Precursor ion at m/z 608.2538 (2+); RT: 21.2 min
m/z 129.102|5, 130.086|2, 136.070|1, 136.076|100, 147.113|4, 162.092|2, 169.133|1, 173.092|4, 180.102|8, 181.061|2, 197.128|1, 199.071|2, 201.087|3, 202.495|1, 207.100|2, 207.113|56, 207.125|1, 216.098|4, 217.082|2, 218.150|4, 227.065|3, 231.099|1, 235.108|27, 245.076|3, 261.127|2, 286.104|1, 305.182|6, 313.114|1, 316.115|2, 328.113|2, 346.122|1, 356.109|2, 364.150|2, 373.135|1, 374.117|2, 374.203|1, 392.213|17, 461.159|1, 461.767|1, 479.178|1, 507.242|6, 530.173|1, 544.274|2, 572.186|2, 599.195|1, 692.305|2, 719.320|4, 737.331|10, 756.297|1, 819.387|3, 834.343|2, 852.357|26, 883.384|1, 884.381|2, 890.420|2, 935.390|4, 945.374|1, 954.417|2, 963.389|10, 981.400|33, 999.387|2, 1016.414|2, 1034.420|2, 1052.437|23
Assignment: YAEDETDSSAK
How sure: 99%
Modified residues: none | Molecular formula: C49H74N12O24 | Mass error: -0.7 ppm | Share of listed intensity explained: 86% | Cleavages seen: 9 of 10 | Organism: Marchantia polymorpha | Precursor neutral mass: 1214.493 Da
Peak assignments:
y1-H2O	129.10
y1-NH3	130.09
immonium Y	136.08
y1	147.11
internal AE-CO	173.09
internal TD-H2O	199.07
internal AE	201.09
a2	207.11
internal TD	217.08
y2	218.15
internal ED-H2O	227.07
internal ET	231.10
b2	235.11
internal ED	245.08
y3	305.18
internal AED	316.12
internal DET-H2O	328.11
internal DET	346.12
internal EDE-H2O	356.11
b3	364.15
internal EDE	374.12
y4-H2O	374.20
y4	392.21
b4	479.18
y5	507.24
y7-H2O	719.32
y7	737.33
y8-H2O	834.34
y8	852.36
y9-H2O	963.39
y9	981.40
y10-H2O	1034.42
y10	1052.44

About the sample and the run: Sampled organism(s): Marchantia polymorpha. Enzyme: trypsin. Peptides were fragmented with HCD and the spectra were recorded on Orbitrap Exploris 480.